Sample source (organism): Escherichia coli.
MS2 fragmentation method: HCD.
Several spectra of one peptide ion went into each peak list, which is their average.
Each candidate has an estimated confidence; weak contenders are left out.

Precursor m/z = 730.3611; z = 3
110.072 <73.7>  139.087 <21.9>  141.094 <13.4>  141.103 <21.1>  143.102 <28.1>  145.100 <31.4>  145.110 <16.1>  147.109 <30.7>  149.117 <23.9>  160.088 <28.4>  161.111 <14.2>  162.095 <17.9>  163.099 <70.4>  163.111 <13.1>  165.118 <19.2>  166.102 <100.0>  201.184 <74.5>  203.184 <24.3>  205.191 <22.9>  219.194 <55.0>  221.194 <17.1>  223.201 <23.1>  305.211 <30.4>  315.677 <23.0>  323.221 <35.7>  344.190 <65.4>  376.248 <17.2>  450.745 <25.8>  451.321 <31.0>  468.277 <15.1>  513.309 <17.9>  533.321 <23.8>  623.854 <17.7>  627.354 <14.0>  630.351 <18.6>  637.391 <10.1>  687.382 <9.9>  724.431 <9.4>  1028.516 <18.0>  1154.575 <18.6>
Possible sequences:
- [+304.2054]-STHGVNC[+57.0215]TGSC[+57.0215]SWK[+304.2054] | almost certain, 99%
Modifications: an iTRAQ 8-plex tag on the N-terminus, carbamidomethylation on C7, carbamidomethylation on C11 and an iTRAQ 8-plex tag on K14; Formula: C77[13C]14H145N27[15N]2O29S2; Intensity explained: 28%; Stretches of unproven order: S1-H3, V5-N6, C7-T8, G9-C11
Fragment assignments: 451.321 = y1+ | 637.391 = y2+ | 724.431 = y3+ | 1028.516 = y6+ | 630.351 = b3+ | 315.677 = b3++ | 687.382 = b4+ | 344.190 = b4++ | 450.745 = b6++ | 110.072 = immonium H | 305.211 = intact tag